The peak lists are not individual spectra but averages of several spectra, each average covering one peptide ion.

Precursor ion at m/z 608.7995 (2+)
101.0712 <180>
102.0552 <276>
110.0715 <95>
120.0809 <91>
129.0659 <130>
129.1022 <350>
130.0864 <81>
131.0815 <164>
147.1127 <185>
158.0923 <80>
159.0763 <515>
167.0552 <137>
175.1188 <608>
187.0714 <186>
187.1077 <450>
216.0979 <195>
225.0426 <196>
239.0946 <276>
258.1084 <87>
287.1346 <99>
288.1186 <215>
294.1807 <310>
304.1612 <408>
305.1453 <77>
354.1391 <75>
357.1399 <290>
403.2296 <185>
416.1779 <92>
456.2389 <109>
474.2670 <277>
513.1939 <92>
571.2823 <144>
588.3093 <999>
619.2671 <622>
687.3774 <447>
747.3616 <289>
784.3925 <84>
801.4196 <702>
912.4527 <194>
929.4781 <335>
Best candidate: TGEQNVNAVER
Match confidence: 99%
Modified residues: none
Monoisotopic mass: 1215.5844 Da
Share of listed intensity explained: 62%
Bonds covered: 9 of 10
Peak labels: 101.0712: imm(Q) | 102.0552: imm(E) | 131.0815: a2 | 158.0923: y1-NH3 | 159.0763: b2 | 175.1188: y1 | 187.0714: internal-GE | 258.1084: internal-EQ | 287.1346: y2-NH3 | 288.1186: b3 | 304.1612: y2 | 403.2296: y3 | 416.1779: b4 | 474.2670: y4 | 513.1939: b5-NH3 | 571.2823: y5-NH3 | 588.3093: y5 | 687.3774: y6 | 784.3925: y7-NH3 | 801.4196: y7 | 912.4527: y8-NH3 | 929.4781: y8

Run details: This one is from Escherichia coli. Ions fragmented via HCD.